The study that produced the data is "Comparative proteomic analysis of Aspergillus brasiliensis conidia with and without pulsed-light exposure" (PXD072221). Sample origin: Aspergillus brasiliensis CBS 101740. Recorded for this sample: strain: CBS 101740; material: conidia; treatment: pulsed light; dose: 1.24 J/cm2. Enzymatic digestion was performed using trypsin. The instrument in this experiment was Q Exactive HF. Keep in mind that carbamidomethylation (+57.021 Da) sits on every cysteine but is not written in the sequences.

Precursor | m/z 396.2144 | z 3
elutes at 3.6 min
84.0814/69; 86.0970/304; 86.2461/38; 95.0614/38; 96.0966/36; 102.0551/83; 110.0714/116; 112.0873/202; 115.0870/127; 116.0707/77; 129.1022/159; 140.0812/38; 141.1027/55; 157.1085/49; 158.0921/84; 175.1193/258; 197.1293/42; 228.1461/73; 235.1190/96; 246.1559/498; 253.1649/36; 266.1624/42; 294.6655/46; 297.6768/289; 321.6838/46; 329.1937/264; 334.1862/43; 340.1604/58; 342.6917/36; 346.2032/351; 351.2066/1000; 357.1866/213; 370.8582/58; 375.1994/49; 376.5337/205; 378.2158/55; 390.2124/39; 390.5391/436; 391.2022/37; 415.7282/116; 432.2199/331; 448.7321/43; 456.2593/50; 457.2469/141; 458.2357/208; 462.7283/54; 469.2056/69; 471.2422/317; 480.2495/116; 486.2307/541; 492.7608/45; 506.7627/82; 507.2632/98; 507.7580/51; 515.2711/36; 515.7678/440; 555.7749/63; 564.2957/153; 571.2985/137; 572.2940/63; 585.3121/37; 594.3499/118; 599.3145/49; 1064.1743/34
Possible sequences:
- RAEELRGEAR, 0.99
Formula: C47H83N19O17; Calculated mass: 1185.6214 Da; Backbone bonds with an ion: 9 of 9; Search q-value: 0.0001; Residues whose order the peaks leave open: none
Annotation: 86.0970 (L/I immonium), 102.0551 (E immonium), 112.0873 (R-NH3 immonium), 157.1085 (y1-H2O), 158.0921 (y1-NH3), 175.1193 (y1), 228.1461 (b2), 246.1559 (y2), 294.6655 (y5^2), 329.1937 (a3), 340.1604 (b3-NH3), 342.6917 (y6-NH3^2), 351.2066 (y6^2), 357.1866 (b3), 375.1994 (y3), 378.2158 (b6^2), 390.2124 (prec-H2O^3), 390.5391 (prec-NH3^3), 415.7282 (y7^2), 432.2199 (y4), 456.2593 (int ELRG), 458.2357 (a4), 462.7283 (b8-NH3^2), 469.2056 (b4-NH3), 471.2422 (b8^2), 480.2495 (y8^2), 486.2307 (b4), 506.7627 (b9^2), 507.2632 (b9^2 iso1), 515.7678 (y9^2), 571.2985 (y5-NH3), 599.3145 (b5)